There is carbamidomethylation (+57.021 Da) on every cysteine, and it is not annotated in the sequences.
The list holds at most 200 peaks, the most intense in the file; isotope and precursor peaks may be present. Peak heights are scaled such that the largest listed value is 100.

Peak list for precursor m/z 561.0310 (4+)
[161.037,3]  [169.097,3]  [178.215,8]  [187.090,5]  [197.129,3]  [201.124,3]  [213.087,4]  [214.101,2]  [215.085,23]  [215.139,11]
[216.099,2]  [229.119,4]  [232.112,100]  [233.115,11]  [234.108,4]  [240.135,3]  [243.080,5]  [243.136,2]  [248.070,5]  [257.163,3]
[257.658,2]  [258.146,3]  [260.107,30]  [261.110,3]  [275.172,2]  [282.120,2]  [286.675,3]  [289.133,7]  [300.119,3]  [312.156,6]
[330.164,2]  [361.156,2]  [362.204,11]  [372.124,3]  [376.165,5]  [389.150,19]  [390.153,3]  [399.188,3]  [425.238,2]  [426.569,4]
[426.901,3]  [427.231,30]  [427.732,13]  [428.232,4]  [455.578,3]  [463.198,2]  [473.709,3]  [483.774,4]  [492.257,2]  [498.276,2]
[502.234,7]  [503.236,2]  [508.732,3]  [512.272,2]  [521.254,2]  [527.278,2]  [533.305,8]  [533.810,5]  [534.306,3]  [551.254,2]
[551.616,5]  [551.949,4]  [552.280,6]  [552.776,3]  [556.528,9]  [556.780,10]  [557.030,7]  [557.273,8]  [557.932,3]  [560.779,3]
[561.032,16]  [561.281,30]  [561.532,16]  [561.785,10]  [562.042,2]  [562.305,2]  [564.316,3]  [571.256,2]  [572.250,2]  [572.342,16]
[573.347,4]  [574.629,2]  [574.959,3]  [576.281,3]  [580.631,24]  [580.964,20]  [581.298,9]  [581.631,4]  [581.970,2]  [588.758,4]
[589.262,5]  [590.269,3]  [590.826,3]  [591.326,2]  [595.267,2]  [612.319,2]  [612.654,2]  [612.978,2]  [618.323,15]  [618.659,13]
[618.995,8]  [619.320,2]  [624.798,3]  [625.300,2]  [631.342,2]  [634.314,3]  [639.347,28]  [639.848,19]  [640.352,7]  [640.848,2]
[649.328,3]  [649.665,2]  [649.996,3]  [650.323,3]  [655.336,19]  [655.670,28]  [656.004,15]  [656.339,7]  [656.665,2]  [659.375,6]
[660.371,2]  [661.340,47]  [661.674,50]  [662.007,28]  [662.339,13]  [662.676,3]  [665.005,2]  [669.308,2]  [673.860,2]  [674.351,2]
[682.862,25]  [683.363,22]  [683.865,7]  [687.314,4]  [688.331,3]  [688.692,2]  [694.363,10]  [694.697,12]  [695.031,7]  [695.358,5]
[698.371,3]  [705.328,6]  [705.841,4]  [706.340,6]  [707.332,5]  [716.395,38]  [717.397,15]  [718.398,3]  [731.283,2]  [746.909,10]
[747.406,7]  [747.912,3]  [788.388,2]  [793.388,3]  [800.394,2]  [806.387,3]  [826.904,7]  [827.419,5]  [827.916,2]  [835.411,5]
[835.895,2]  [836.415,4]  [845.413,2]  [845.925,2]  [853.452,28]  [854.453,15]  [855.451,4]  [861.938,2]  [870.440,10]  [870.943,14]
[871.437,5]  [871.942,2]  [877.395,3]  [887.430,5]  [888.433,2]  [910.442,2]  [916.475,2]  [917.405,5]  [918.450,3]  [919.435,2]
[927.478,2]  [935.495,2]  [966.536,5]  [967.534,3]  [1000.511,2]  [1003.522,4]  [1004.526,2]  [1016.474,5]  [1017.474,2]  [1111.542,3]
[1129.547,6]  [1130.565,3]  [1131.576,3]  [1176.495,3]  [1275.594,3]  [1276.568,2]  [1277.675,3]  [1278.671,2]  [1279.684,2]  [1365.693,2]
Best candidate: CVEISCKSPDVIHGSPISQK
Assignment confidence: 0.99
PTMs: only the fixed ones | Molecular formula: C94H157N27O32S2 | Calculated monoisotopic mass: 2240.0929 Da | Matched intensity: 74% | Bonds covered: 17 of 19 | Observed mass: 2240.095 Da | Order not shown by the fragments: P16-I17, Q19-K20
Ions assigned: 232.11 [a2] | 661.67 [y18(3+) iso1] | 661.34 [y18(3+)] | 716.40 [y7] | 260.11 [b2] | 427.23 [y8(2+)] | 561.28 [p(4+) iso1] | 639.35 [y12(2+)] | 853.45 [y8] | 662.01 [y18(3+) iso2] | 682.86 [y13(2+)] | 580.63 [y16(3+)] | 683.36 [y13(2+) iso1] | 580.96 [y16(3+) iso1] | 639.85 [y12(2+) iso1] | 389.15 [b3] | 561.03 [p(4+)] | 561.53 [p(4+) iso2] | 572.34 [y5] | 717.40 [y7 iso1] | 618.32 [y17(3+)] | 854.45 [y8 iso1] | 870.94 [y16(2+) iso1] | 662.34 [y18(3+) iso3] | 618.66 [y17(3+) iso1] | 427.73 [y8(2+) iso1] | 694.70 [y19(3+) iso1] | 362.20 [y3] | 233.12 [a2 iso1] | 215.14 [internal-EI-28] | 556.78 [p-17(4+)] | 746.91 [y14(2+)] | 870.44 [y16(2+)] | 694.36 [y19(3+)] | 561.79 [p(4+) iso3] | 581.30 [y16(3+) iso2] | 556.53 [p-18(4+)] | 533.31 [y10(2+)] | 619.00 [y17(3+) iso2] | 557.03 [p-17(4+) iso1] | 695.03 [y19(3+) iso2] | 683.87 [y13(2+) iso2] | 640.35 [y12(2+) iso2] | 502.23 [b4] | 289.13 [internal-CK] | 747.41 [y14(2+) iso1] | 312.16 [internal-PDV] | 552.28 [y15(3+) iso2] | 659.38 [y6] | 551.62 [y15(3+)] | 376.17 [internal-SCK] | 248.07 [internal-SC] | 966.54 [y9] | 589.26 [b5] | 533.81 [y10(2+) iso1] | 573.35 [y5 iso1] | 213.09 [internal-PD] | 483.77 [y9(2+)] | 581.63 [y16(3+) iso3] | 588.76 [b10(2+)] | 426.57 [y12(3+)] | 428.23 [y8(2+) iso2] | 855.45 [y8 iso2] | 551.95 [y15(3+) iso1] | 229.12 [internal-VE] | 426.90 [y12(3+) iso1] | 399.19 [internal-SPDV] | 473.71 [b8-18(2+)] | 590.83 [y11(2+)] | 261.11 [b2 iso1] | 258.15 [y2-17] | 718.40 [y7 iso2] | 877.40 [b7] | 390.15 [b3 iso1] | 1277.68 [y12] | 747.91 [y14(2+) iso2] | 590.27 [b5 iso1] | 286.68 [y5(2+)] | 967.53 [y9 iso1] | 300.12 [internal-SPD] | 534.31 [y10(2+) iso2] | 201.12 [internal-IS] | 455.58 [y13(3+)] | 257.16 [y2-18] | 1176.50 [b10] | 571.26 [b5-18] | 591.33 [y11(2+) iso1] | 1278.67 [y12 iso1] | 731.28 [b6-18] | 463.20 [internal-SCKS] | 619.32 [internal-PDVIHG] | 243.14 [internal-EI] | 425.24 [internal-PDVI] | 1279.68 [y12 iso2] | 503.24 [b4 iso1] | 361.16 [a3] | 674.35 [y13-17(2+)] | 275.17 [y2] | 498.28 [y14(3+)] | 216.10 [internal-SQ] | 861.94 [y16-17(2+)] | 330.16 [internal-EIS] | 673.86 [y13-18(2+)] | 282.12 [internal-HGS]

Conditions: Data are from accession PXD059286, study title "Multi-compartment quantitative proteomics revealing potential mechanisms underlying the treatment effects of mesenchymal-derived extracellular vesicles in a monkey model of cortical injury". In terms of species, the sample is from Macaca mulatta. Sample details: material: depleted plasma; health: cortical injury of primary motor cortex; time: 14 days after injury (before second infusion). The digestion used trypsin. The peptide ions were fragmented by HCD; the mass spectrometer was Orbitrap Fusion Lumos.